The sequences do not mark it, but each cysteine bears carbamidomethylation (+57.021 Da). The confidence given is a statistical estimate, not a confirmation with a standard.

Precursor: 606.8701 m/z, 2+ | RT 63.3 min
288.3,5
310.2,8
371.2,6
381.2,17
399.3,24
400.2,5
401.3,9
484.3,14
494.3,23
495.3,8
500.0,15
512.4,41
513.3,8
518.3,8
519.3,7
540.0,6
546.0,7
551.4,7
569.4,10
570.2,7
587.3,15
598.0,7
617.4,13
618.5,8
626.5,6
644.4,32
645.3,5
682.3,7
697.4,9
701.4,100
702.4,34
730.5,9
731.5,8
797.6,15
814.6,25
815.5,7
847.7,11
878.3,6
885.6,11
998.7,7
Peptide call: ITLALGGN[+0.9840]ALLR
Certainty: strong
Close rivals: none
Modifications: deamidation on N8 | Monoisotopic mass: 1211.7238 Da | Bonds covered: 8 of 11 | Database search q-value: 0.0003 | Precursor neutral mass: 1211.726 Da | Residues the ladder does not order: I1-T2, N8-A9, L11-R12
Peak assignments:
  701.4 y7
  512.4 b5
  702.4 y7 M+1
  644.4 y6
  814.6 y8
  399.3 b4
  494.3 b5-18
  381.2 b4-18
  587.3 y5
  500.0 y10^2
  484.3 a5
  885.6 y9
  569.4 b6 or y5-18
  401.3 y3
  495.3 b5-18 M+1
  310.2 b3-18
  513.3 b5 M+1
  815.5 y8 M+1
  598.0 precursor-18^2
  551.4 b6-18
  998.7 y10
  626.5 b7
  371.2 a4
  400.2 b4 M+1
  645.3 y6 M+1
  288.3 y2

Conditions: organism=Cutibacterium granulosum DSM 20700. Digestion enzyme: trypsin. Data were collected with CID fragmentation on Orbitrap Fusion Lumos. Fragments were measured at unit resolution, so match them within 0.5 m/z.